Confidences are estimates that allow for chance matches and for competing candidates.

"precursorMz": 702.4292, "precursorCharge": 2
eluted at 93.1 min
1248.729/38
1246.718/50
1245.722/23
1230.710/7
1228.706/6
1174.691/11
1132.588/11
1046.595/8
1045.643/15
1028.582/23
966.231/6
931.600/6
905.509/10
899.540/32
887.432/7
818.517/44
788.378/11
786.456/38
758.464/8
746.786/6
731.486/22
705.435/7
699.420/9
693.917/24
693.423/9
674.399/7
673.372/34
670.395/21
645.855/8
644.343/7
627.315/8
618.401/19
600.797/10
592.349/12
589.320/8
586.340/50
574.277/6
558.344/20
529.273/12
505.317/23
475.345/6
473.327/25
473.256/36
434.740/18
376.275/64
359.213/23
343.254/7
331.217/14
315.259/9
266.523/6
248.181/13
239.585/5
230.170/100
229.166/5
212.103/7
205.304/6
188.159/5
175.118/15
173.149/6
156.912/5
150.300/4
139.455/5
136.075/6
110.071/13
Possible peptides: {"(tmt)-ENISLLEK(tmt)": 0.99}
Modifications: a TMT 6/10/11-plex tag on the N-terminus and a TMT 6/10/11-plex tag on K8 | Chemical formula: C57[13C]8H112N12[15N]2O19 | Intensity explained: 56% | Bond coverage: 7 of 7 | Taxon: Felis catus | Measured neutral mass: 1402.844 Da
Fragment annotation:
230.170  whole tag
376.275  y1
586.340  b3
818.517  y5
786.456  b5
473.256  b2
673.372  b4
899.540  b6
693.917  precursor-NH3(2+)
1028.582  b7
505.317  y2
359.213  b1
731.486  y4
558.344  a3
618.401  y3
1045.643  y7
331.217  a1
693.423  precursor-H2O(2+)
758.464  a5
931.600  y6

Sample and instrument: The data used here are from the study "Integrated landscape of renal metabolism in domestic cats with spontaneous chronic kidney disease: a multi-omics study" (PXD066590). The sample comes from Felis catus. Conditions of this sample: material: kidney cortex. The protease here was trypsin. These spectra were measured on Orbitrap Fusion Lumos.